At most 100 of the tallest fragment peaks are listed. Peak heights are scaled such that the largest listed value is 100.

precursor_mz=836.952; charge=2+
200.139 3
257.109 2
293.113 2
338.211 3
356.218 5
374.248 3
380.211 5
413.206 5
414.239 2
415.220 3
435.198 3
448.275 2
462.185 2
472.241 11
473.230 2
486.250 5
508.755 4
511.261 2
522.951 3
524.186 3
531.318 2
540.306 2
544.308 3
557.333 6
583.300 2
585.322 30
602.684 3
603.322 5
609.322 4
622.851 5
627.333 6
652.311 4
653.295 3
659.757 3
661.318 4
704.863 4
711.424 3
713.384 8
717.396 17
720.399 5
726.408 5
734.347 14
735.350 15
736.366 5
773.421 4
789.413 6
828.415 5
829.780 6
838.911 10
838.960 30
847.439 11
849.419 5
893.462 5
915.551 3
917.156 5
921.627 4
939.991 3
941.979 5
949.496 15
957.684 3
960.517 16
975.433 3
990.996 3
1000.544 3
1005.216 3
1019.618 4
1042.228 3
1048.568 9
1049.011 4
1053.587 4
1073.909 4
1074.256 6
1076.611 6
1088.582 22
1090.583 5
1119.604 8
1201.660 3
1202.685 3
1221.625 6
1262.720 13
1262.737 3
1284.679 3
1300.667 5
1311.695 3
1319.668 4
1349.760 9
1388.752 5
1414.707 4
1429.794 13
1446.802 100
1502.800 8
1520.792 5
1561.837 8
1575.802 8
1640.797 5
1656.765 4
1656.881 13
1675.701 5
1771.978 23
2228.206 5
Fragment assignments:
734.35  y6
847.44  y7
960.52  y8
1088.58  y9
1201.66  y10
1502.80  y12
472.24  b4
585.32  b5
713.38  b6
1053.59  b9
415.22  y7-18(2+)
557.33  a5
Possible sequences: {"VADK(cm)IQLINNMLDK": "75%"}
Precursor neutral mass: 1671.889 Da

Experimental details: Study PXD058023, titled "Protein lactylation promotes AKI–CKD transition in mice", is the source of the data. Sample: Mus musculus. Sample conditions: material: kidney. Peptides were produced with trypsin as the protease. Spectrometer: timsTOF Pro. Processing: isotope clusters collapsed and converted to charge 1; other peaks left as measured.